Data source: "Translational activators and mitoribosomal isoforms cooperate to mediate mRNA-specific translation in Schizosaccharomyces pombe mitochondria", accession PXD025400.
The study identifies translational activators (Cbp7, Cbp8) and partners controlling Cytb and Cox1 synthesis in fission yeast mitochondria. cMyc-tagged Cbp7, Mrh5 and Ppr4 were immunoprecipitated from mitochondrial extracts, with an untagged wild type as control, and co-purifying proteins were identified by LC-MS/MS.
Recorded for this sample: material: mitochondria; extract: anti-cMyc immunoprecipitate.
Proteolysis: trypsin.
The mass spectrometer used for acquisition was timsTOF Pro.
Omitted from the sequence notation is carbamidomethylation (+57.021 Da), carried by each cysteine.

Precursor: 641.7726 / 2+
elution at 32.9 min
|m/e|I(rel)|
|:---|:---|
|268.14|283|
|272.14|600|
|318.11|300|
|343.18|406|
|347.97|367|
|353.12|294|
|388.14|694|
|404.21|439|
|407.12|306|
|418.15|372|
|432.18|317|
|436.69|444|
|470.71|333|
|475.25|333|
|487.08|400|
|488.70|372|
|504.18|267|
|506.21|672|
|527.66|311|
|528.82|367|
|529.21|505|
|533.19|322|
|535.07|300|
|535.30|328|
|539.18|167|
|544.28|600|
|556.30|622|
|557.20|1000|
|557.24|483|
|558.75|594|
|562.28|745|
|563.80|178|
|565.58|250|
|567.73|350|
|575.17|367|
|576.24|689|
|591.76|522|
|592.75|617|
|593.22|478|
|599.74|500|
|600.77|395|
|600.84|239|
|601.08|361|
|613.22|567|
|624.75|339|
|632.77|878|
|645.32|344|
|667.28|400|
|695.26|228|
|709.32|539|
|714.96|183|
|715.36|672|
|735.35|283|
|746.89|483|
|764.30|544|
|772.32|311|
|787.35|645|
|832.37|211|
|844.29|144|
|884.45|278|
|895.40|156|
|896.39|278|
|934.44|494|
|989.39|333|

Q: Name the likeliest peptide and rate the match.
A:
1. QGSDWM(+15.99)SAQEK (confidence 99%)

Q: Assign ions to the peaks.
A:
m/z 388.14: b4
m/z 404.21: y3
m/z 475.25: y4
m/z 544.28: y5-H2O
m/z 557.20: b5-NH3
m/z 562.28: y5
m/z 632.77: parent-H2O++
m/z 645.32: y6-CH4SO
m/z 709.32: y6
m/z 895.40: y7
m/z 989.39: b9-H2O